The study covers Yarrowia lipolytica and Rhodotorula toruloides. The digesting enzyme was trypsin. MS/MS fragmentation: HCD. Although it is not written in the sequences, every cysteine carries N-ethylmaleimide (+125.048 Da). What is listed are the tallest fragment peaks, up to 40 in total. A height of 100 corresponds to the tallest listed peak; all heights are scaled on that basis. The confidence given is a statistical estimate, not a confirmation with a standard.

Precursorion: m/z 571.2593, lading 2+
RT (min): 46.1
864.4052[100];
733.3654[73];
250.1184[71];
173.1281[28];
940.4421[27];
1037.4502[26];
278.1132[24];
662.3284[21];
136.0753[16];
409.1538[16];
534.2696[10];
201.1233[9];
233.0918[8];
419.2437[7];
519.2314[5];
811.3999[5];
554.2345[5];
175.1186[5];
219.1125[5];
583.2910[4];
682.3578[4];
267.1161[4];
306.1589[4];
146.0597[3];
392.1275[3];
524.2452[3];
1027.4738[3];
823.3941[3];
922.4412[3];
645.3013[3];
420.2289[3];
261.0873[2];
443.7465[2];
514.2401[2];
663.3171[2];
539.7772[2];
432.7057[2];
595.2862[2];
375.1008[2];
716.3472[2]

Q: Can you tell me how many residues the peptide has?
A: A total of 9 residues.

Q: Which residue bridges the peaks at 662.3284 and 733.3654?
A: A gap of 71.0370 fits alanine (A), residue mass 71.0371.

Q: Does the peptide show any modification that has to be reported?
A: No reportable modification.

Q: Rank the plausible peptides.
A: NYMAQDIMR (prob. 99%)

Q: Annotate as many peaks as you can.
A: 175.1186 y1 | 306.1589 y2 | 419.2437 y3 | 534.2696 y4 | 662.3284 y5 | 733.3654 y6 | 864.4052 y7 | 432.7057 y7^2 | 1027.4738 y8 | 514.2401 y8^2 | 278.1132 b2 | 409.1538 b3 | 645.3013 y5-NH3 | 261.0873 b2-NH3 | 392.1275 b3-NH3 | 250.1184 a2 | 136.0753 imm. Y

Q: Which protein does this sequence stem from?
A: cysteine--tRNA ligase (RHTO0S_09e04852g, A0A061B3H2, Rhodotorula toruloides), residues 122 to 130; it is shared, with other genes numbering 2.